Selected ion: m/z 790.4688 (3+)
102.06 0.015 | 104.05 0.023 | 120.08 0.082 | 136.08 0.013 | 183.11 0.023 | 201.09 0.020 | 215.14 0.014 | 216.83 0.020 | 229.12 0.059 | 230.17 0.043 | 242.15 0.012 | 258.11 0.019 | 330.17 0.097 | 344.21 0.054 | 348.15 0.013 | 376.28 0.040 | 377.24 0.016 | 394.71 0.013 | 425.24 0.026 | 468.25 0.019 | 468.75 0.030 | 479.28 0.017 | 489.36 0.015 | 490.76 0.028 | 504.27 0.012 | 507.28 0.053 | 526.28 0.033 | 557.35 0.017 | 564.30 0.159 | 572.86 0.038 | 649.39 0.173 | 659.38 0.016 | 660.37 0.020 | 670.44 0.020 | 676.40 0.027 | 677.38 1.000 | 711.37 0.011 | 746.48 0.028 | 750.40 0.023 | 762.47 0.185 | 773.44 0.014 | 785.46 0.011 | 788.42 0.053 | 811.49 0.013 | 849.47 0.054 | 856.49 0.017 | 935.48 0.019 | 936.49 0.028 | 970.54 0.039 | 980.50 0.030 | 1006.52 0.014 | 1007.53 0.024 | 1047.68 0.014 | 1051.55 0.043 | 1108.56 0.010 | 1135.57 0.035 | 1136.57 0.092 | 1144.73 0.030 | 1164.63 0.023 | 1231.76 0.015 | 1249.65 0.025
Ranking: {"[+229.1629]-DIVIN[+0.9840]ANPASPPLSLLVLHR": "80%", "anything else": "20%"}
Measured neutral mass: 2368.385 Da
Identified fragments: tag ion at 230.17 | b(7) at 970.54 | y(10)^2 at 572.86 | y(10) at 1144.73 | b(4) at 670.44 | b(3) at 557.35 | b(6) at 856.49 | y(11) at 1231.76 | y(9) at 1047.68 | b(5) at 785.46

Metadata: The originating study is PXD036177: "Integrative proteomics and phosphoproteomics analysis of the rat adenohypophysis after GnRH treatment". The specimen is from Rattus norvegicus. Sample conditions: material: adenohypophysis; multiplexed conditions: negative control and GnRH (gonadorelin) treated. Peptides were produced with trypsin as the protease. Fragmentation by HCD; spectra measured on Q Exactive HF.